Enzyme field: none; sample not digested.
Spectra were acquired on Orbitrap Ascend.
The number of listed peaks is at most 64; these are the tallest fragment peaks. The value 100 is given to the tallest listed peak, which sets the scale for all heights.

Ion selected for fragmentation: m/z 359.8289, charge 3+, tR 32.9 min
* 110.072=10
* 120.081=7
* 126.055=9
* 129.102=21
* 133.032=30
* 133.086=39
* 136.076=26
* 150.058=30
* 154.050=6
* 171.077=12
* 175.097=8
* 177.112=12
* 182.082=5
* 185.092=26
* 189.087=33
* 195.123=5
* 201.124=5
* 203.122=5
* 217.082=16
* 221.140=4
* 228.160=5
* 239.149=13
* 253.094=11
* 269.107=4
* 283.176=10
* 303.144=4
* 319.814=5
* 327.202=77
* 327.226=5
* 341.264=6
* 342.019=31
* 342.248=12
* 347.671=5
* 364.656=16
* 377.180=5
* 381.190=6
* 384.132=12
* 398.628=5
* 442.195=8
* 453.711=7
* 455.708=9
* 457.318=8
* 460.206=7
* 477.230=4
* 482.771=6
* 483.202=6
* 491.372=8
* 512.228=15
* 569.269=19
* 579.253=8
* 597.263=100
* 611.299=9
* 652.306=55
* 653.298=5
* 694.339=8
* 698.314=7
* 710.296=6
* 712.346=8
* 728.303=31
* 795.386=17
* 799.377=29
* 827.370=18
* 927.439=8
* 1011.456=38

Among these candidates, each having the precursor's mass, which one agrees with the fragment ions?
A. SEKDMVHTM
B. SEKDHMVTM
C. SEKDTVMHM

B
Ion matches (b and y): 4 for A, 7 for B and 3 for C.

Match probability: 99%
Peak annotations: 150.058: y1 | 217.082: b2 | 460.206: b4 | 597.263: b5 | 728.303: b6 | 364.656: b6^2 | 827.370: b7 | 442.195: b4-H2O | 579.253: b5-H2O | 710.296: b6-H2O | 455.708: b8-H2O^2 | 189.087: a2 | 569.269: a5 | 799.377: a7 | 381.190: int(KDH) | 384.132: int(DHM) | 483.202: int(DHMV) | 512.228: int(KDHM) | 110.072: immonium H